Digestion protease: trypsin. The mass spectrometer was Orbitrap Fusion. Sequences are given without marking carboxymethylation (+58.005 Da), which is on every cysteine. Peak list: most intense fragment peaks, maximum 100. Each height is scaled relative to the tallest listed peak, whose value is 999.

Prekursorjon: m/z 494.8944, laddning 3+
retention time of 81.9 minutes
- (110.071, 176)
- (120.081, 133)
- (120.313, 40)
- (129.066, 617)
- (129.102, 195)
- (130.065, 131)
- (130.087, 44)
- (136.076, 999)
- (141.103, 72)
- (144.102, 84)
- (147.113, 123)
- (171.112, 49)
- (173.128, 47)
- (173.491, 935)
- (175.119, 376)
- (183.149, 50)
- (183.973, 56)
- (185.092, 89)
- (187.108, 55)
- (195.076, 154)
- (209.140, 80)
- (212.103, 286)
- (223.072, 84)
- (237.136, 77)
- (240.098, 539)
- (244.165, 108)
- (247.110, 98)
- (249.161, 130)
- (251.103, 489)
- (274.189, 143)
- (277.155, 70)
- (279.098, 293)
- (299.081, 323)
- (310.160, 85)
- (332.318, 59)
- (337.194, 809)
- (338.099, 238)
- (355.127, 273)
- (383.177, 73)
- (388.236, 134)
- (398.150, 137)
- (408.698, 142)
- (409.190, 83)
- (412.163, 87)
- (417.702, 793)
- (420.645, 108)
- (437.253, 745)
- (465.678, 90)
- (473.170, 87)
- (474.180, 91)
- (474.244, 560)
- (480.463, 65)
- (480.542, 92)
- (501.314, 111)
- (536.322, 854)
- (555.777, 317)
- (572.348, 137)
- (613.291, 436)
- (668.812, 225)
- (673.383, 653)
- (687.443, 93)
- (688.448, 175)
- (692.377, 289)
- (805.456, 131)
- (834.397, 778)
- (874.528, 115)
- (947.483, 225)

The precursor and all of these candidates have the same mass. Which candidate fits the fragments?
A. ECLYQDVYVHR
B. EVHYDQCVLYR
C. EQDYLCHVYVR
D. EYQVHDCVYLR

Choose C, EQDYLCHVYVR.

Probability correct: 99%
Annotated peaks:
imm H: 110.07
imm Y: 136.08
y1: 175.12
int. HV-CO: 209.14
int. HV: 237.14
b2-H2O: 240.10
int. YL-CO: 249.16
int. DY-CO: 251.10
y2: 274.19
int. YL: 277.16
int. DY: 279.10
int. CH: 299.08
y5^2: 337.19
b3-H2O: 355.13
int. CHV: 398.15
y6-NH3^2: 409.19
y6^2: 417.70
y3: 437.25
b7^2: 474.18
y7^2: 474.24
y4: 536.32
y8^2: 555.78
y9^2: 613.29
y10-NH3^2: 668.81
y5: 673.38
y6: 834.40
y7: 947.48